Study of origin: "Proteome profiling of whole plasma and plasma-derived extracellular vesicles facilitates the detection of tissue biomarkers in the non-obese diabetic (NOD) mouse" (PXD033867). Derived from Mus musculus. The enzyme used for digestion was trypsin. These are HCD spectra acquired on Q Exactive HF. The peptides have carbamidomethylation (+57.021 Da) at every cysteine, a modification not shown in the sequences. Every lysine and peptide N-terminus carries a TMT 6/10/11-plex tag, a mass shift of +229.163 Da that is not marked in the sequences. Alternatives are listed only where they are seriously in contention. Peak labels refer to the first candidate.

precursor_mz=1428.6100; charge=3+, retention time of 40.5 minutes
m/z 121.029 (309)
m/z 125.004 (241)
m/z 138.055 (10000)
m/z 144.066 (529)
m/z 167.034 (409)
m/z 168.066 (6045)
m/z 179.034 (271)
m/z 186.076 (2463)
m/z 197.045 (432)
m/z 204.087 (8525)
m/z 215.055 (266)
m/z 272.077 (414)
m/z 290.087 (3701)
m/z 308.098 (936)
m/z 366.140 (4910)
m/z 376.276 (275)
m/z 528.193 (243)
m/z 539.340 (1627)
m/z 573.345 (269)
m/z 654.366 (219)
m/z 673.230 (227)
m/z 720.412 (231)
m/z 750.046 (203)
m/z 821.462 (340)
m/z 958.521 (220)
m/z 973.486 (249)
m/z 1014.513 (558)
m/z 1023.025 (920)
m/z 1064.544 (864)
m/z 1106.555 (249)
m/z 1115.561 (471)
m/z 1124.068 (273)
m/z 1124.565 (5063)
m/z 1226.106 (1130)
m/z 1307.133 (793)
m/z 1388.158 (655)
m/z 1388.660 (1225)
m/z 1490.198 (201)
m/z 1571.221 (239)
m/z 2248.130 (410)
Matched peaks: 376.276: y1, 539.340: y2, 654.366: y3, 973.486: y6, 573.345: b3, 720.412: b4, 821.462: b5, 958.521: b6, 138.055: HexNAc fragment oxonium, 144.066: HexNAc fragment oxonium, 168.066: HexNAc-2H2O oxonium, 186.076: HexNAc-H2O oxonium, 204.087: HexNAc oxonium, 290.087: NeuGc-H2O oxonium, 308.098: NeuGc oxonium, 366.140: HexHexNAc oxonium, 528.193: Hex2HexNAc oxonium, 750.046: Y1³⁺, 1023.025: Y0²⁺, 1124.565: Y1²⁺, 1226.106: Y2²⁺, 1307.133: Y3²⁺, 1388.158: Y4²⁺, 2248.130: Y1, 1388.660: Y4²⁺ 13C
Proposed sequence: LTEFTHN(HexNAc4Hex5NeuGc2)STMDYK picked at isotope +2, fairly confident, 90%
Modified residues: an N-glycan of composition HexNAc4Hex5NeuGc2 on N7; Molecular formula: C169[13C]8H279N25[15N]2O91S; Theoretical neutral mass: 4280.7964 Da; Intensity explained: 90%; Bond coverage: 8 of 12; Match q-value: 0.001; Protein's organism: Mus musculus